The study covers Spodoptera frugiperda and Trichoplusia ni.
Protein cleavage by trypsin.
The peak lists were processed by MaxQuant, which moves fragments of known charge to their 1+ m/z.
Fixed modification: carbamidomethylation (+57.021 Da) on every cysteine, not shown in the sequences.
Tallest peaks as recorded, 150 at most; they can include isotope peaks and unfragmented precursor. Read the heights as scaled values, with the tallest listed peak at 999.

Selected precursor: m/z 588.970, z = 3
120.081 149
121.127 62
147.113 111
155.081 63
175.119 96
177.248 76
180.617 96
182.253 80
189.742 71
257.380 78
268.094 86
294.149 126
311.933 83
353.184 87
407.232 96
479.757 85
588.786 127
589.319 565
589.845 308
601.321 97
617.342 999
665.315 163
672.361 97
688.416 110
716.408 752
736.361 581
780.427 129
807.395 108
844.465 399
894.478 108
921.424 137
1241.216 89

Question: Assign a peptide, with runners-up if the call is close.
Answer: {"ERLFAVQNAAEELM[Oxidation]K": "99%"}

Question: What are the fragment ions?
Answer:
m/z 147.113: y1
m/z 294.149: y2
m/z 407.232: y3
m/z 665.315: y5
m/z 736.361: y6
m/z 807.395: y7
m/z 921.424: y8
m/z 617.342: b5
m/z 716.408: b6
m/z 844.465: b7
m/z 479.757: b8++
m/z 601.321: y5-CH4SO
m/z 672.361: y6-CH4SO
m/z 688.416: a6
m/z 120.081: immonium F

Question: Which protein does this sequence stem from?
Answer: Spectrin beta chain, non-erythrocytic 2 (LOC118267743, A0A9R0DMT1, Spodoptera frugiperda), residues 1328 to 1342 (not unique: other genes encoding it, 2).

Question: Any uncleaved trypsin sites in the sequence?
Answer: 1 found, after R2.

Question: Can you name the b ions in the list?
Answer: b5, b6, b7 and b8.